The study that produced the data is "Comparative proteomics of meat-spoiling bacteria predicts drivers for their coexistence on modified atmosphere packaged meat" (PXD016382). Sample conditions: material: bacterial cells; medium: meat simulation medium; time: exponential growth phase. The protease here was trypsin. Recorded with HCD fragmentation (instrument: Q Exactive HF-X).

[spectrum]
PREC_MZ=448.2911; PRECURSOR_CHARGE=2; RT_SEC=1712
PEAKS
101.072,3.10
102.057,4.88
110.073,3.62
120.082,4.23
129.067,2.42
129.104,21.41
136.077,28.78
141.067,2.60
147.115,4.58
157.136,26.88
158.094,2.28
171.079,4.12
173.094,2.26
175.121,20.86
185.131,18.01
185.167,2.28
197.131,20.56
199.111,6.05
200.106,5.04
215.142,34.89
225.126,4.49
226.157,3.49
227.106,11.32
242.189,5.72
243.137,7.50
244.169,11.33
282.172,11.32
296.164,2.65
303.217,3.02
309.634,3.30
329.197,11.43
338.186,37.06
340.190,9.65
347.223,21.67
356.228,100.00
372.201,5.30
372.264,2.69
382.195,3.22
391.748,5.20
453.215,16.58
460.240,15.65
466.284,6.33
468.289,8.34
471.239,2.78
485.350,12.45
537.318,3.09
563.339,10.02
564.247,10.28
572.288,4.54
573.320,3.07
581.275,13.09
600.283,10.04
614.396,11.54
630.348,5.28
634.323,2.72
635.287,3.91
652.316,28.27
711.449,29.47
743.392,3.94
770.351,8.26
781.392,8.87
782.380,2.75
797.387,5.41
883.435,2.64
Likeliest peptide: IAPELKPK 99%
Modifications: none
Theoretical neutral mass: 894.5539 Da
Share of listed intensity explained: 41%
Observed mass: 894.568 Da
Residues the ladder does not order: none
Identified fragments: imm E (102.057); y1-H2O (129.104); y1 (147.115); a2 (157.136); b2 (185.131); y2-H2O (226.157); y2 (244.169); internal PEL (340.190); y6-H2O++ (347.223); y6++ (356.228); y3 (372.264); y7++ (391.748); internal PELK (468.289); y4 (485.350); y5 (614.396); y6 (711.449)